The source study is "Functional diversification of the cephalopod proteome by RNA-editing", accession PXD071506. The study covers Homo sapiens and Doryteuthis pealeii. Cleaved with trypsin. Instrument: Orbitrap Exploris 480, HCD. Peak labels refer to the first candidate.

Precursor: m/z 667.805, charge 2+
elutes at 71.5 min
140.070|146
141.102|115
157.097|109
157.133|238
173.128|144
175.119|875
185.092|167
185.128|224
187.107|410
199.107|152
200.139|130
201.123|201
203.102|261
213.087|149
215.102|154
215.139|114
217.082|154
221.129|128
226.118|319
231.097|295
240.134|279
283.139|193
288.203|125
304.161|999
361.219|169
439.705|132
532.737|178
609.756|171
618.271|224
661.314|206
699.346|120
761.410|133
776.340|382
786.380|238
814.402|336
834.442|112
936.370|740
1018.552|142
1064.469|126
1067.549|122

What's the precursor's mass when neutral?
It is 1333.595 Da, since (m/z − 1.00728) × 2 gives that value.

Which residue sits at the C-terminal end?
Arginine [R].

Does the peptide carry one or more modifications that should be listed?
Yes (carbamidomethylation on C5).

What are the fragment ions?
y_1 at 175.12; y_2 at 304.16; y_5 at 661.31; y_6 at 776.34; y_7 at 936.37; y_8 at 1064.47; y_8 2+ at 532.74; y_10 2+ at 618.27; b_2 at 157.10; y_10-NH3 2+ at 609.76

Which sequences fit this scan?
1. VGNKC[Carbamidomethyl]DLEDER - secure

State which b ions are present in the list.
b2.

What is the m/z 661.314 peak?
Peak at m/z 661.314, assigned y_5: the last 5 residues (LEDER), charge 1+.

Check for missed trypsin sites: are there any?
The count is 1, after K4.

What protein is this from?
Ras-related protein Rap-1A (RAP1A, P62834, Homo sapiens), residues 114 to 124; it is shared, with other genes numbering 3.